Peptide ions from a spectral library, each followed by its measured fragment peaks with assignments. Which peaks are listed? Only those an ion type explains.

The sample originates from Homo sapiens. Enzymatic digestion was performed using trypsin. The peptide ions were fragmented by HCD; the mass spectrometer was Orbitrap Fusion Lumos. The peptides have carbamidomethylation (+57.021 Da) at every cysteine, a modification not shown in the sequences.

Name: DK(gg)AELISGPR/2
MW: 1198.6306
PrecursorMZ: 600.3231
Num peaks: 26
175.1186 2 y1
242.1135 2 int(SGP)
255.1445 3 y2-17
272.1716 2 y2
312.1655 5 y3-17
329.1929 7 y3
330.1776 4 a2
340.1630 3 b2-18
358.1718 11 b2
411.1990 2 b3-18
416.2249 23 y4
429.2086 7 b3
529.3089 19 y5
540.2375 2 b4-18
542.8090 5 y9^2
558.2503 3 b4
591.3190 2 prec-18^2
642.3923 24 y6
653.3232 2 b5-18
671.3386 3 b5
753.4279 3 y7-18
766.4095 2 b6-18
771.4346 38 y7
784.4122 3 b6
824.4671 3 y8-18
842.4724 100 y8
P(correct): 99%

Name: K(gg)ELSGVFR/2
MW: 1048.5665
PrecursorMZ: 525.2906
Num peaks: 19
120.0804 3 imm(F)
175.1182 6 y1
240.1357 4 int(LSG-18)
258.1444 5 int(LSG)
315.1657 8 b5^2
322.1871 8 y2
344.1922 7 a2
354.1774 9 b2-18
372.1868 13 b2
421.2558 3 y3
467.2589 3 b3-18
478.2770 16 y4
485.2714 12 b3
516.2857 3 prec-18^2
565.3096 49 y5
678.3934 100 y6
728.3921 4 b6
789.4268 5 y7-18
807.4349 48 y7
P(correct): 99%